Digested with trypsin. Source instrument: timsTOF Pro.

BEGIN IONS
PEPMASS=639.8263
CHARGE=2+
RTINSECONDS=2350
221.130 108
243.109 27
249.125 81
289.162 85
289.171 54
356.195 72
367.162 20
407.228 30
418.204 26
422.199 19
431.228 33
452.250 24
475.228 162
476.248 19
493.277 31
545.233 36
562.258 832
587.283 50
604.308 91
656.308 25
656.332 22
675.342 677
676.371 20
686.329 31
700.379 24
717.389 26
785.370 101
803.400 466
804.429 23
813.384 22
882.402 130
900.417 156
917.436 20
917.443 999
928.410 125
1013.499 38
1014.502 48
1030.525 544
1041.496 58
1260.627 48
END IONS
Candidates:
1. TFINQISGENR (confidence 99%)
Mods: none; Elemental formula: C54H87N17O19; Calculated mass: 1277.6364 Da; Source protein: Galactose-specific lectin nattectin-like (LOC116046602, A0A8C9Z694); Residues: 81-91; Order not shown by the fragments: T1-F2, N10-R11
Peak annotations:
a2 221.130
NQ internal 243.109
b2 249.125
y2 289.162
INQ internal 356.195
y3 418.204
y4 475.228
b4 476.248
y5-NH3 545.233
y5 562.258
b5-NH3 587.283
b5 604.308
y6 675.342
b6 717.389
y7 803.400
b7 804.429
y8-NH3 900.417
y8 917.443
y9-NH3 1013.499
y9-NH3+i 1014.502
y9 1030.525